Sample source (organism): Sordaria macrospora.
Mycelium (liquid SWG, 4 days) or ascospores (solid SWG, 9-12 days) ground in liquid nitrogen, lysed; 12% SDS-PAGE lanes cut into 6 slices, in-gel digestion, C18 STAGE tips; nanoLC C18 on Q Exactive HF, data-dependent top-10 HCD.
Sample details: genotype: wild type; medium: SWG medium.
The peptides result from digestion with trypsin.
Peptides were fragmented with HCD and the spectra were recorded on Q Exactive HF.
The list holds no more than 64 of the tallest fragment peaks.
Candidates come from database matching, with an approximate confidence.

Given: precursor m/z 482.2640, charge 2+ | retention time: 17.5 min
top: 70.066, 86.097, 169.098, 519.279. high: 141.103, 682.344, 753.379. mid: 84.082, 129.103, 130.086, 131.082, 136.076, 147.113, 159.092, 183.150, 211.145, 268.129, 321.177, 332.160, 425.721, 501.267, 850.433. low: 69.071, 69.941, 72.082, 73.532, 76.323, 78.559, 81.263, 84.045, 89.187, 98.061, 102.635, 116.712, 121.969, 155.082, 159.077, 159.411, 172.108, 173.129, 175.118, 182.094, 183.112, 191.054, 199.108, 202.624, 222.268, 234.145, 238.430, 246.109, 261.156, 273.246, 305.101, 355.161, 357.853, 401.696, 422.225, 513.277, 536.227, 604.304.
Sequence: IPAYPTSSK
P(correct): 0.99
Not ruled out: none found
Molecular formula: C44H70N10O14
Monoisotopic mass: 962.5073 Da
Error: +6.4 ppm
Intensity explained: 82%
From protein: SGT1 protein (SMACR_03192, A0A8S9A196)
Taxon: Sordaria macrospora
Neutral mass: 962.513 Da
Fragment annotation:
immonium P: 70.066
immonium K-NH3: 84.082
immonium L/I: 86.097
y1-H2O: 129.103
y1-NH3: 130.086
immonium Y: 136.076
internal PA-CO: 141.103
y1: 147.113
internal PA: 169.098
a2: 183.150
internal PT: 199.108
b2: 211.145
y2: 234.145
y3: 321.177
internal PAY: 332.160
y4: 422.225
y8^2: 425.721
y5-H2O: 501.267
y5: 519.279
y6: 682.344
y7: 753.379
y8: 850.433